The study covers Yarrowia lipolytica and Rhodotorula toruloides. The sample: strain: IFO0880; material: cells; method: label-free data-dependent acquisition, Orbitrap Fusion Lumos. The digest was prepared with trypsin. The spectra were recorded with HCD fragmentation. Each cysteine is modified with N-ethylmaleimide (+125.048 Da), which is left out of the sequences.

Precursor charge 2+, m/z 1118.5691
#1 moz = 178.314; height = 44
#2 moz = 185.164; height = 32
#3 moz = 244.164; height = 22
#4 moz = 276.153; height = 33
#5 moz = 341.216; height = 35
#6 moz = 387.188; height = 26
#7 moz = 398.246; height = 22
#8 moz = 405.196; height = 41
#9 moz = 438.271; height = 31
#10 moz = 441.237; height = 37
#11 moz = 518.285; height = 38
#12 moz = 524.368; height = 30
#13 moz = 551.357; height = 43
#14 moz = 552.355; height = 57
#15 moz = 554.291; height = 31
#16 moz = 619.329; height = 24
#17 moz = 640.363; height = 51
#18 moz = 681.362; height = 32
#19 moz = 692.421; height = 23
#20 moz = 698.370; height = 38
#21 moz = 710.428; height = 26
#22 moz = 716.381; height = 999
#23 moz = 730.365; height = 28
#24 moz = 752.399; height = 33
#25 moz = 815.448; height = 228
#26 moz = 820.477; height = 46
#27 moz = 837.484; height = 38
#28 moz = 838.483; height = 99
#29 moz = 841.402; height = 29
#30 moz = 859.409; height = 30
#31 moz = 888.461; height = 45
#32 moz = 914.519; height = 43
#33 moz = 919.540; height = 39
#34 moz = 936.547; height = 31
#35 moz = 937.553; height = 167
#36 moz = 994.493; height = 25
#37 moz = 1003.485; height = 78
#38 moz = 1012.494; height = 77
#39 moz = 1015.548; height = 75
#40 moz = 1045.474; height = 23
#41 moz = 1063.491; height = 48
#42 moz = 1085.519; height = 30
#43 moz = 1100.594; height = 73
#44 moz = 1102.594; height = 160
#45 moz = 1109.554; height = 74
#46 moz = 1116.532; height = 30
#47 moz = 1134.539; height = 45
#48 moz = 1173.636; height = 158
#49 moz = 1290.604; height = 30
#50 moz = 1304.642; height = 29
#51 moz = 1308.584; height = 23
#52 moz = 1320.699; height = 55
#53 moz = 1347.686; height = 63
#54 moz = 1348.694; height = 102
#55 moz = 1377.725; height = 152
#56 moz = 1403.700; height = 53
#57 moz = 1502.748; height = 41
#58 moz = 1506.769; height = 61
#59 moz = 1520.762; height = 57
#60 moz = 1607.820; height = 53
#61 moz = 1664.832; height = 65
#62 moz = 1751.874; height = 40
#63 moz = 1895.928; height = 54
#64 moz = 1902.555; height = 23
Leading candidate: IVQGSSGTEGFASTVVPTLEEK (0.99)
PTMs: none
Calculated monoisotopic mass: 2235.1271 Da
Error: -1.5 ppm
Cleavages seen: 19 of 21
Stretches of unproven order: I1-V2, E21-K22
Identified fragments: 276.153 = y2 +EK; 405.196 = y3 +E; 518.285 = y4 +L; 619.329 = y5 +T; 716.381 = y6 +P; 815.448 = y7 +V; 914.519 = y8 +V; 1015.548 = y9 +T; 1102.594 = y10 +S; 1173.636 = y11 +A; 1320.699 = y12 +F; 1377.725 = y13 +G; 1506.769 = y14 +E; 1607.820 = y15 +T; 1664.832 = y16 +G; 1751.874 = y17 +S; 1895.928 = y19 +GS; 1012.494 = y20(2+) +Q; 341.216 = b3 +IVQ; 398.246 = b4 +G; 730.365 = b8; 859.409 = b9 +E; 1063.491 = b11 +GF; 1134.539 = b12 +A; 1520.762 = b16; 387.188 = y3-H2O; 698.370 = y6-H2O; 1003.485 = y20-H2O(2+); 554.291 = b6-H2O; 841.402 = b9-H2O; 1045.474 = b11-H2O; 1116.532 = b12-H2O; 1403.700 = b15-H2O; 1502.748 = b16-H2O; 185.164 = a2; 1109.554 = p-H2O(2+); 441.237 = internal PTLE